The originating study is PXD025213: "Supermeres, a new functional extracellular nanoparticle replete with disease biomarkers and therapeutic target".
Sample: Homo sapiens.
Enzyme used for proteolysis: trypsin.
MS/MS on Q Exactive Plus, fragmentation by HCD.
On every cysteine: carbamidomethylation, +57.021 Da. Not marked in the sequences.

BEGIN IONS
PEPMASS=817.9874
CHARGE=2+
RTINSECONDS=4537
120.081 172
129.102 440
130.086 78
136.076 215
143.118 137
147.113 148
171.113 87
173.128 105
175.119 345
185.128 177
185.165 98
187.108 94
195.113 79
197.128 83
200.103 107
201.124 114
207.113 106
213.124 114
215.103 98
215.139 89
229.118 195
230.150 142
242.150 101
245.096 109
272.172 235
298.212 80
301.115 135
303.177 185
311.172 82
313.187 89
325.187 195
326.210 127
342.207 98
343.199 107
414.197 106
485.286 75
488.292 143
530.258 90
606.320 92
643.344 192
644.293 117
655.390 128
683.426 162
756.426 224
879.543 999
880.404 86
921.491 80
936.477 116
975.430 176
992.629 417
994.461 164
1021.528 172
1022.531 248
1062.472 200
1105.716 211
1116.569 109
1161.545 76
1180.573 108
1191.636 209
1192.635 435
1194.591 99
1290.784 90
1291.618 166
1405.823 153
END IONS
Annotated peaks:
mz,ion
175.119,y(1)
683.426,y(6)
879.543,y(8)
992.629,y(9)
1105.716,y(10)
1290.784,y(12)
1405.823,y(13)
230.150,b(2)
530.258,b(5)
643.344,b(6)
756.426,b(7)
213.124,b(2)-NH3
298.212,internal VVV
301.115,internal DGQ
311.172,internal VPN
313.187,internal NVV
414.197,internal DGQI
Rank 1: TKDGQILPVPNVVVR
Match probability: 99%
Modified residues: none; Molecular formula: C73H127N21O21; Calculated mass: 1633.9515 Da; Error: +5.3 ppm; Bonds covered: 7 of 14; From protein: Protein RCC2 (RCC2, Q9P258); Organism: Homo sapiens; Observed mass: 1633.960 Da